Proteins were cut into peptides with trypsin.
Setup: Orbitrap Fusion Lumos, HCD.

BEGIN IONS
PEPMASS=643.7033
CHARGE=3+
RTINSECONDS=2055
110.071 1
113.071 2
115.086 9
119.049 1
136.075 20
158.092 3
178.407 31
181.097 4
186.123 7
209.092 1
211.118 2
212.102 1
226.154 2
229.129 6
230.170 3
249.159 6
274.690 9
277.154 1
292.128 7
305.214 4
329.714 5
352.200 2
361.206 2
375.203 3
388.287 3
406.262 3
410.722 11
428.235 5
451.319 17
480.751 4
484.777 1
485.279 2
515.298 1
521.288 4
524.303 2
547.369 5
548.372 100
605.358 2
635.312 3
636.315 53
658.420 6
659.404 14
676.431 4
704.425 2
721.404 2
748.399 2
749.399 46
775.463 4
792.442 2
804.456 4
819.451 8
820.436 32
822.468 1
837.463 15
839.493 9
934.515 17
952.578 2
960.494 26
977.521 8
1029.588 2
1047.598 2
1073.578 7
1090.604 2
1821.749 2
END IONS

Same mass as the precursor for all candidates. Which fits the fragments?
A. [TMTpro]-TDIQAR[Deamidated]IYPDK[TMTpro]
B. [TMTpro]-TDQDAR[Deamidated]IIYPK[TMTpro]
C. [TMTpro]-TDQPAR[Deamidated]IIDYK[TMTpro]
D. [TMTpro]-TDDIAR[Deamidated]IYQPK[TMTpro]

D
Counting the matched b and y ions gives 3 for A, 5 for B, 3 for C and 13 for D.

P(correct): 90%
Fragment assignments:
y2	548.372
b3	636.315
b4	749.399
b5	820.436
b6-NH3	960.494
Imm-Y	136.075
y1	451.319
y3-NH3	659.404
y4	839.493
y2^2	274.690
b6	977.521
b7-NH3	1073.578
internal YQ	292.128
y3-H2O	658.420
internal IY-CO	249.159
internal AR[Deamidated]	229.129
y3	676.431
b2	521.288
b6-NH3^2	480.751
intact tag	305.214
b1	406.262
b7	1090.604
a4	721.404
y5	952.578
a5	792.442
internal IY	277.154
y4-NH3	822.468